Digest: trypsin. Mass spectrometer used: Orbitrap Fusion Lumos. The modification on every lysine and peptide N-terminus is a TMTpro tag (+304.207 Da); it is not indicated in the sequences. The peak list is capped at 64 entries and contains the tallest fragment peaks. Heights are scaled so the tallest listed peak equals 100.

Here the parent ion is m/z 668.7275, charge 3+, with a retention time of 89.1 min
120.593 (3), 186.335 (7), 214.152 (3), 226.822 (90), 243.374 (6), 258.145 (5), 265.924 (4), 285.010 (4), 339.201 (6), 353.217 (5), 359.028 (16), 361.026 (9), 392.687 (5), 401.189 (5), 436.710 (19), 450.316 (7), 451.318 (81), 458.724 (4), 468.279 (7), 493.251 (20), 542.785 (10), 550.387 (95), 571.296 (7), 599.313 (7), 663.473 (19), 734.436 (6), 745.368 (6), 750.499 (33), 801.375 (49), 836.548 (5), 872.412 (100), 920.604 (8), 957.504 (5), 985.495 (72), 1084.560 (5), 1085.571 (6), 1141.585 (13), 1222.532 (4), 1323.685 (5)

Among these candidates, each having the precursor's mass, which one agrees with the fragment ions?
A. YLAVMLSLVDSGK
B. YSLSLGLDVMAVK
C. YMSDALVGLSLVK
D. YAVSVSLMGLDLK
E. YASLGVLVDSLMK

Option C. For the b and y ions, the match counts are 2 for A, 3 for B, 12 for C, 2 for D and 2 for E.

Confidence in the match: high
Fragment annotation:
mz,ion
872.412,b5
550.387,y2
451.318,y1
985.495,b6
801.375,b4
750.499,y4
663.473,y3
1141.585,b8
920.604,y6
599.313,b2
468.279,b1
1085.571,b7+i
1323.685,b10-18
957.504,a6
258.145,internal GLS
1084.560,b7